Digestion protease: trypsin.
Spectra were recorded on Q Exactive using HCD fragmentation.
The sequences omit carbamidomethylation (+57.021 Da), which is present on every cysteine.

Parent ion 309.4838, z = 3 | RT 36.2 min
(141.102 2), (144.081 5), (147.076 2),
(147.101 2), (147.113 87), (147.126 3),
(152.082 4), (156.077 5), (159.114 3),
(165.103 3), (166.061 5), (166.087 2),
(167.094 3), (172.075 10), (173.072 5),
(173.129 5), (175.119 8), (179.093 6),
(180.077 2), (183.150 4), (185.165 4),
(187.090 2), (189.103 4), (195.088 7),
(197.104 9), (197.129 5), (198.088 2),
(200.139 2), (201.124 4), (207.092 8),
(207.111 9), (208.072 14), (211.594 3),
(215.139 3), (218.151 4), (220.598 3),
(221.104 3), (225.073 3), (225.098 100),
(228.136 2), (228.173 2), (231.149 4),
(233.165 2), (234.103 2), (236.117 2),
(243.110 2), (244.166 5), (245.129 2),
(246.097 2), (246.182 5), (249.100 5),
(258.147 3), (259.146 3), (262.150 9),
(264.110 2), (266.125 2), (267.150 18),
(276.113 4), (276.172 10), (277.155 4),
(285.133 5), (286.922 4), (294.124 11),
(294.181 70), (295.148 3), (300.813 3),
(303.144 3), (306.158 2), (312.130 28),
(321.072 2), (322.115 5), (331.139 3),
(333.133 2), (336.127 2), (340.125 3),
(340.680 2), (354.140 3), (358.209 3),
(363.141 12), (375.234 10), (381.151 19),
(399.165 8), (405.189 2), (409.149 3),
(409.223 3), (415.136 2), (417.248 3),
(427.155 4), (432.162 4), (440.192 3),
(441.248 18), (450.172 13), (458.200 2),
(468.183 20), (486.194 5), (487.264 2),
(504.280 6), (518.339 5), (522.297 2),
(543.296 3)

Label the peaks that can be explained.
y1 = 147.113, y2 = 294.181, y3 = 441.248, b2 = 225.098, b3 = 312.130, b4 = 399.165, b5 = 486.194, y2-18 = 276.172, y2-17 = 277.155, b4-18 = 381.151, b5-18 = 468.183, a2 = 197.104, a5 = 458.200

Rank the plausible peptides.
SHSSSFFK (confidence 0.99)

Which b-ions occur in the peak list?
b2, b3, b4 and b5.